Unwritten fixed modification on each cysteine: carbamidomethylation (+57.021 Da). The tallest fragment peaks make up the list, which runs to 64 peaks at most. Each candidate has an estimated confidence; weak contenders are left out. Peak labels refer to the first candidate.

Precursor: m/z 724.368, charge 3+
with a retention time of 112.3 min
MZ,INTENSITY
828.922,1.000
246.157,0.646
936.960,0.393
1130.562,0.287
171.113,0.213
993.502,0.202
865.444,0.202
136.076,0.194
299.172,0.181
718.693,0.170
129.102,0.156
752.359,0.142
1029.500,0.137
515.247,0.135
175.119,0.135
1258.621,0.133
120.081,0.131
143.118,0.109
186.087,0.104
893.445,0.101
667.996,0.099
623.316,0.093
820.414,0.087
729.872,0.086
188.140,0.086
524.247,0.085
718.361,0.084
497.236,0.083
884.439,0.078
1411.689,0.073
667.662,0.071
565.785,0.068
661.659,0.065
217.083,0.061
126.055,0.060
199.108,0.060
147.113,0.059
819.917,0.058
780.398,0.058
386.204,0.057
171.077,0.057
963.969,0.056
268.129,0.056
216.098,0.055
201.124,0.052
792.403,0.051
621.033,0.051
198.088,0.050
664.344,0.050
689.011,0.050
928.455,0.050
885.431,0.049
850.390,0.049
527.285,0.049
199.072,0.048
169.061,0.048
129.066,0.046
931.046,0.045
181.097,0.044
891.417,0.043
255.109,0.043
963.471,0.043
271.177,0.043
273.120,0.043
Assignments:
* 175.119 = y1 +R
* 246.157 = y2 +A
* 181.097 = y3²⁺ +D
* 524.247 = y4 +Y
* 623.316 = y5 +V
* 752.359 = y6 +E
* 865.444 = y7 +L
* 993.502 = y8 +Q
* 1130.562 = y9 +H
* 565.785 = y9²⁺
* 1258.621 = y10 +Q
* 729.872 = y12²⁺ +SL
* 780.398 = y13²⁺ +T
* 828.922 = y14²⁺ +P
* 893.445 = y15²⁺ +E
* 936.960 = y16²⁺ +S
* 667.662 = y17³⁺ +Q
* 1029.500 = y18²⁺ +G
* 171.113 = b2 +LG
* 299.172 = b3 +Q
* 386.204 = b4 +S
* 515.247 = b5 +E
* 963.471 = b17²⁺
* 819.917 = y14-H2O²⁺
* 820.414 = y14-NH3²⁺
* 884.439 = y15-H2O²⁺
* 928.455 = y16-NH3²⁺
* 497.236 = b5-H2O
* 143.118 = a2
* 271.177 = a3
* 718.361 = precursor-H2O³⁺
* 718.693 = precursor-NH3³⁺
* 186.087 = int(GQ)
* 198.088 = int(QS-H2O)
* 199.072 = int(SE-H2O)
* 199.108 = int(PT)
* 201.124 = int(SL)
* 216.098 = int(QS)
* 217.083 = int(SE)
* 255.109 = int(GQS-H2O)
* 273.120 = int(GQS)
* 527.285 = int(PTSLQ)
* 664.344 = int(PTSLQH)
* 136.076 = imm(Y)
* 667.996 = y17³⁺ M+1
* 963.969 = b17²⁺ M+1
Best match: LGQSEPTSLQHQLEVYDAR 99%
Mods: none; Calculated monoisotopic mass: 2170.0655 Da; Explained intensity: 84%; Source protein: transketolase (692848, Q2F645); Position in protein: 184-202; Precursor neutral mass: 2170.082 Da

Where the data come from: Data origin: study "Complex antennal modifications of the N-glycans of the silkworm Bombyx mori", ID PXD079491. Sample: Bombyx mori. Recorded for this sample: extract: HILIC glycopeptide enrichment, trypsin in-solution digest. Proteins were subjected to digestion with trypsin. Instrument and fragmentation method: Q Exactive HF, HCD.